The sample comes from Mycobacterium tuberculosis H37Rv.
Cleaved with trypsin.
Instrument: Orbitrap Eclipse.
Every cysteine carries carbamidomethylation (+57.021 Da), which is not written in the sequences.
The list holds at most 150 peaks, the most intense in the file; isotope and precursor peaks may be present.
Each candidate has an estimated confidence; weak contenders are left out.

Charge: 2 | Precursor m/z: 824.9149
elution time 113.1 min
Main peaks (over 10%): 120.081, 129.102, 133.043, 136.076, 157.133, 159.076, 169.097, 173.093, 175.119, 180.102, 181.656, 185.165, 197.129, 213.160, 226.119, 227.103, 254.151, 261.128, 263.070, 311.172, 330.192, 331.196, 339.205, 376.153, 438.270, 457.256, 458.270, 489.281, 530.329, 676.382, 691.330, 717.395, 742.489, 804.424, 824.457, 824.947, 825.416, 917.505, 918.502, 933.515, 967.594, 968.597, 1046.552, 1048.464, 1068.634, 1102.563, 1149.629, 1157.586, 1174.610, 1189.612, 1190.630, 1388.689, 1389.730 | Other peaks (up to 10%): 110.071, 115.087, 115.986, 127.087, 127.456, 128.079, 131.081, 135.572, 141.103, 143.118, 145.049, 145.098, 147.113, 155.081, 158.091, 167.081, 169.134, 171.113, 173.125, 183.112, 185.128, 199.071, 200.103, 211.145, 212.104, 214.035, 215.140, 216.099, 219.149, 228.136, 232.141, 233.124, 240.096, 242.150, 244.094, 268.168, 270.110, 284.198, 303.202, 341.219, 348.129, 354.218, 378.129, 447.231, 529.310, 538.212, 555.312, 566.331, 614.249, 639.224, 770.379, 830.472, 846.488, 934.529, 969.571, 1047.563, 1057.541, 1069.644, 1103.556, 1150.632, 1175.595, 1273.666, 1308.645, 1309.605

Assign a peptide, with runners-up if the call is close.
LM[Oxidation]DVQELLSDSGIGR 99%

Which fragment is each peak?
175.12: y1 +R | 232.14: y2 +G | 489.28: y5 +SGI | 691.33: y7 +SD | 804.42: y8 +L | 917.51: y9 +L | 1046.55: y10 +E | 1174.61: y11 +Q | 1273.67: y12 +V | 1388.69: y13 +D | 261.13: b2 +LM[Oxidation] | 376.15: b3 +D | 158.09: y1-17 | 1157.59: y11-17 | 197.13: b2-64 | 918.50: y9 isotope | 1047.56: y10 isotope
Another precursor seems to contribute: TGGCPEDCHFCSQSGLFASPVR, charge 3, m/z 823.69; its peaks: 159.08: b2 | 216.10: b3 | 458.27: y4 | 529.31: y5 | 676.38: y6 | 846.49: y8 | 933.52: y9 | 1308.65: y12